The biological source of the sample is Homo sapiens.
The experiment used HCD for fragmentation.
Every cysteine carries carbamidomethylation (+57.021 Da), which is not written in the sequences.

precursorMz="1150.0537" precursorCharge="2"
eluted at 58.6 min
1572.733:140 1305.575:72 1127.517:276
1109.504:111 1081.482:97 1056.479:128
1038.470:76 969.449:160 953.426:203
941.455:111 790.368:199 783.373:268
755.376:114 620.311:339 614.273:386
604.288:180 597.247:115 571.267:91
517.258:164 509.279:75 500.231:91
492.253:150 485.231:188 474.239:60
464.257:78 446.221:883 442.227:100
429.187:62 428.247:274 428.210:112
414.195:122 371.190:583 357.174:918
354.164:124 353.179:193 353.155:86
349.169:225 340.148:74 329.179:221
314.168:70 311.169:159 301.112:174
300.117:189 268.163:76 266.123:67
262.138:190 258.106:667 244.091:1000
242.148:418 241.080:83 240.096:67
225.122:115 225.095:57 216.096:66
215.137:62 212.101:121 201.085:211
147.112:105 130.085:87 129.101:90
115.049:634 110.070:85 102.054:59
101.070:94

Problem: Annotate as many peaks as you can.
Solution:
| m/z | ion |
|---|---|
| 147.112 | y1 +K |
| 262.138 | y2 +D |
| 349.169 | y3 +S |
| 446.221 | y4 +P |
| 517.258 | y5 +A |
| 604.288 | y6 +S |
| 790.368 | y7 +W |
| 953.426 | y8 +Y |
| 1081.482 | y9 +Q |
| 1305.575 | y11 +SH |
| 1572.733 | y14 +PGL |
| 115.049 | b1 +(+43.01)-A |
| 244.091 | b2 +E |
| 357.174 | b3 +L |
| 485.231 | b4 +Q |
| 614.273 | b5 +E |
| 129.101 | y1-H2O |
| 130.085 | y1-NH3 |
| 428.210 | y4-H2O |
| 500.231 | y5-NH3 |
| 597.247 | b5-NH3 |
| 216.096 | a2 |
| 329.179 | a3 |
| 225.095 | SH internal |
| 240.096 | QE-H2O internal |
| 242.148 | LQ internal |
| 258.106 | QE internal |
| 266.123 | HQ internal |
| 268.163 | LPG internal |
| 300.117 | PSD internal |
| 353.155 | SHQ internal |
| 353.179 | ELQ-H2O internal |
| 371.190 | ELQ internal |
| 429.187 | HQY internal |
| 492.253 | PGLSH internal |
| 620.311 | PGLSHQ internal |
| 101.070 | imm. Q |
| 102.054 | imm. E |
| 110.070 | imm. H |

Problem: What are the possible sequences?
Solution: (+43.01)-AELQELPGLSHQYWSAPSDK, 99%